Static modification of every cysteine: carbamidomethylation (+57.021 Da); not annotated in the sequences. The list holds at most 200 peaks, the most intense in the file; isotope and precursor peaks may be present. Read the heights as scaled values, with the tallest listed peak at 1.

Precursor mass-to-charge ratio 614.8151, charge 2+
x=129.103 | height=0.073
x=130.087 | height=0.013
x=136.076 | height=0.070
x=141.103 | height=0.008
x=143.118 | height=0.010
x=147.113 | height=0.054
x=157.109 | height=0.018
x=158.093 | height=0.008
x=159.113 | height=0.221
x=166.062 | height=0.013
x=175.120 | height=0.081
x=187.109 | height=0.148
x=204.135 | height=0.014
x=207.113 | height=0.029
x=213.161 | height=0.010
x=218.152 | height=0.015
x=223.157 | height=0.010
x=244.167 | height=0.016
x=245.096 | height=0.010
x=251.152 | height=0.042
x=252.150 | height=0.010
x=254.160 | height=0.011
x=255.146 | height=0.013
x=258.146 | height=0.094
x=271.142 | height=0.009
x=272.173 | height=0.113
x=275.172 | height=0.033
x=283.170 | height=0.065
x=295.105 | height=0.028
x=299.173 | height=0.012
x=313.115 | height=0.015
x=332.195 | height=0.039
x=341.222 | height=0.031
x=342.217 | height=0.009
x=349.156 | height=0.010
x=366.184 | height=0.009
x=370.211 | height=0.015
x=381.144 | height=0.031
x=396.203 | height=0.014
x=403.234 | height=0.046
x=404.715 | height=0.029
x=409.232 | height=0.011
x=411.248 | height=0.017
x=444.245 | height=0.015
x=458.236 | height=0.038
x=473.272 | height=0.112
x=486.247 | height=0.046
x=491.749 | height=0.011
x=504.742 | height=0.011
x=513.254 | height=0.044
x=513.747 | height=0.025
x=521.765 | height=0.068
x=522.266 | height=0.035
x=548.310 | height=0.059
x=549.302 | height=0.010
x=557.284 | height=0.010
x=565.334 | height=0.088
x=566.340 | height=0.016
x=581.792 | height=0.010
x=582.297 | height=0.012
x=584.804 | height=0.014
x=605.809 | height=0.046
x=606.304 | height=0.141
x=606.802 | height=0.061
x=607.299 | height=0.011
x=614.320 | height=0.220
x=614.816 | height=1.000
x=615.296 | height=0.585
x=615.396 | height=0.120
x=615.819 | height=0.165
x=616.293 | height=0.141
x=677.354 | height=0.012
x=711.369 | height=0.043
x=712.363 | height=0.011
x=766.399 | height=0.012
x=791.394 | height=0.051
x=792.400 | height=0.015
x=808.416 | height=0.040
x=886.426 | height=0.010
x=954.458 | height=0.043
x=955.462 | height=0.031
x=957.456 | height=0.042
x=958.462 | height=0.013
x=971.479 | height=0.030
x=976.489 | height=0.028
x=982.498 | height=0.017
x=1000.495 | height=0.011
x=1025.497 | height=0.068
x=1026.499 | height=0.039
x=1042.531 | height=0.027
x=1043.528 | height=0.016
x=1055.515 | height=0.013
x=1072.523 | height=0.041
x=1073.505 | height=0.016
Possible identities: {"SVAYNEHRPR": 0.99}
Mods: none | Formula: C52H81N19O16 | Monoisotopic mass: 1227.6109 Da | Precursor error: +3.9 ppm | Cleavages seen: 6 of 9 | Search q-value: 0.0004 | Observed mass: 1227.616 Da
Fragment assignments: [(136.076, "imm Y"), (157.109, "y1-H2O"), (158.093, "y1-NH3"), (159.113, "a2"), (175.120, "y1"), (187.109, "b2"), (254.160, "y2-H2O"), (255.146, "y2-NH3"), (258.146, "b3"), (272.173, "y2"), (396.203, "y6-NH3^2+"), (404.715, "y6^2+"), (411.248, "y3-NH3"), (486.247, "y7^2+"), (513.254, "y8-NH3^2+"), (521.765, "y8^2+"), (522.266, "y8^2+ 13C"), (548.310, "y4-NH3"), (565.334, "y4"), (566.340, "y4 13C"), (605.809, "precursor-H2O^2+"), (606.304, "precursor-NH3^2+"), (606.802, "precursor-NH3^2+ 13C"), (607.299, "precursor-NH3^2+ 13C2"), (614.816, "precursor^2+"), (677.354, "y5-NH3"), (791.394, "y6-NH3"), (792.400, "y6-NH3 13C"), (808.416, "y6"), (954.458, "y7-NH3"), (955.462, "y7-NH3 13C"), (957.456, "b8"), (958.462, "b8 13C"), (971.479, "y7"), (1025.497, "y8-NH3"), (1026.499, "y8-NH3 13C"), (1042.531, "y8"), (1043.528, "y8 13C")]

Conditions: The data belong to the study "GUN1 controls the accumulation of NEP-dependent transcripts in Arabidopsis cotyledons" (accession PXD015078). The specimen is from Arabidopsis thaliana. The sample: strain: Col-0; genotype: wild type; material: seedlings (cotyledons); treatment: none (no lincomycin); time: 6 days after sowing; extract: soluble protein fraction. Cleaved with trypsin. The experiment used Q Exactive as its mass spectrometer.